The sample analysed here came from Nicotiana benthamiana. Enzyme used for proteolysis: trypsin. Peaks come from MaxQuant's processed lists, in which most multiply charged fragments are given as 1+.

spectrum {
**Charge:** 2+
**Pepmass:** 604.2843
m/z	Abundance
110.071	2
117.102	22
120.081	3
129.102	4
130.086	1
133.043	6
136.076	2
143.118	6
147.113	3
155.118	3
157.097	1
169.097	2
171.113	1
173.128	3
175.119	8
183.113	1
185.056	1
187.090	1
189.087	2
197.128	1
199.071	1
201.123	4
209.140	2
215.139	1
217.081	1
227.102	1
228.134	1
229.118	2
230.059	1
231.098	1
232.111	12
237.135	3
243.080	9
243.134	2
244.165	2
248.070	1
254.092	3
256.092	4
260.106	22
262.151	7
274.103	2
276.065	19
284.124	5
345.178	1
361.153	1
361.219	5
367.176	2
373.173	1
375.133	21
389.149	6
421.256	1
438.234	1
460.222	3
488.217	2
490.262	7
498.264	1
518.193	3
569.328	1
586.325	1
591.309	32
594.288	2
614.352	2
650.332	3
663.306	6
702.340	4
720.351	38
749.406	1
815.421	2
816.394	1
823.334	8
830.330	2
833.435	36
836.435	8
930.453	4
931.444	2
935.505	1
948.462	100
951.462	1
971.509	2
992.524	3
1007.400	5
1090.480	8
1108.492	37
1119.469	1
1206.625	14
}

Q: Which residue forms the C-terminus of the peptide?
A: Arginine, symbol R.

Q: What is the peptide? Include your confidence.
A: VC[+57.0215]DLETEVSR (very strong, 99%)

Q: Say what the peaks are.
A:
  133.043 C(cam) immonium
  175.119 y1
  201.123 int DL-CO
  215.139 int LE-CO
  229.118 int DL
  231.098 int ET
  232.111 a2
  243.134 int LE
  248.070 int C[+57.0215]D-CO
  260.106 b2
  262.151 y2
  276.065 int C[+57.0215]D
  361.219 y3
  375.133 b3
  389.149 int C[+57.0215]DL
  460.222 a4
  488.217 b4
  490.262 y4
  518.193 int C[+57.0215]DLE
  591.309 y5
  702.340 y6-H2O
  720.351 y6
  815.421 y7-H2O
  833.435 y7
  930.453 y8-H2O
  931.444 y8-NH3
  948.462 y8
  1090.480 y9-H2O
  1108.492 y9

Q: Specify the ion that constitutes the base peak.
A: m/z 948.462 corresponds to y8, i.e. the last 8 residues (DLETEVSR), charge 1+.

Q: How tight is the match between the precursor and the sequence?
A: Error in ppm: -0.8 (calculated m/z 604.2848).